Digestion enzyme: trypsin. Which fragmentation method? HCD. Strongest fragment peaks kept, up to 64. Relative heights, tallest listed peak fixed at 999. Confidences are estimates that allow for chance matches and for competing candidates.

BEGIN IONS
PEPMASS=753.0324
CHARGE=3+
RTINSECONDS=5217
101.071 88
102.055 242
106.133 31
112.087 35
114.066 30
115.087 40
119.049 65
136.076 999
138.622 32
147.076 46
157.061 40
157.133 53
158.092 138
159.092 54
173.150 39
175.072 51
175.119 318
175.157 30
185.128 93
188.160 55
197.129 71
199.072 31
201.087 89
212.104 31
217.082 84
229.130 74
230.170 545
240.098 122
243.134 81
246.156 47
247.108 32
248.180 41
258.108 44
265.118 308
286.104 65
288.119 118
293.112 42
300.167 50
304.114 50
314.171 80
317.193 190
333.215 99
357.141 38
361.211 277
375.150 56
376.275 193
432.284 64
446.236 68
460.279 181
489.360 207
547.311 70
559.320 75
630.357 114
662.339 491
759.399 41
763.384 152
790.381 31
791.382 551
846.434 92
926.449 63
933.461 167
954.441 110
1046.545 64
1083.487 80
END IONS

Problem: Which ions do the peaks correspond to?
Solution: 175.119 = y_1+ +R | 246.156 = y_2+ +A | 317.193 = y_3+ +A | 446.236 = y_4+ +E | 559.320 = y_5+ +L | 630.357 = y_6+ +A | 759.399 = y_7+ +E | 846.434 = y_8+ +S | 933.461 = y_9+ +S | 1046.545 = y_10+ +L | 361.211 = b_1+ +(tmt)-M | 460.279 = b_2+ +V | 547.311 = b_3+ +S | 662.339 = b_4+ +D | 791.382 = b_5+ +E | 954.441 = b_6+ +Y | 1083.487 = b_7+ +E | 158.092 = y_1-NH3+ | 229.130 = y_2-NH3+ | 300.167 = y_3-NH3+ | 333.215 = a_1+ | 432.284 = a_2+ | 763.384 = a_5+ | 926.449 = a_6+ | 147.076 = int SS-CO | 157.061 = int SS-H2O | 157.133 = int AL-CO | 175.072 = int SS | 185.128 = int AL | 199.072 = int SE-H2O | 201.087 = int EA | 217.082 = int SE | 240.098 = int EQ-H2O | 243.134 = int LE | 258.108 = int EQ | 265.118 = int EY-CO | 286.104 = int SSE-H2O | 288.119 = int SEA | 293.112 = int EY | 304.114 = int SSE | 314.171 = int EAL | 375.150 = int SSEA | 101.071 = imm(Q) | 102.055 = imm(E) | 112.087 = imm(R-NH3) | 136.076 = imm(Y) | 230.170 = tag ion

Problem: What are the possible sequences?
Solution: (tmt)-MVSDEYEQLSSEALEAAR, probability 99%

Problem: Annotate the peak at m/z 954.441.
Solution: m/z 954.441 = b_6+; the first 6 residues (MVSDEY), charge 1+.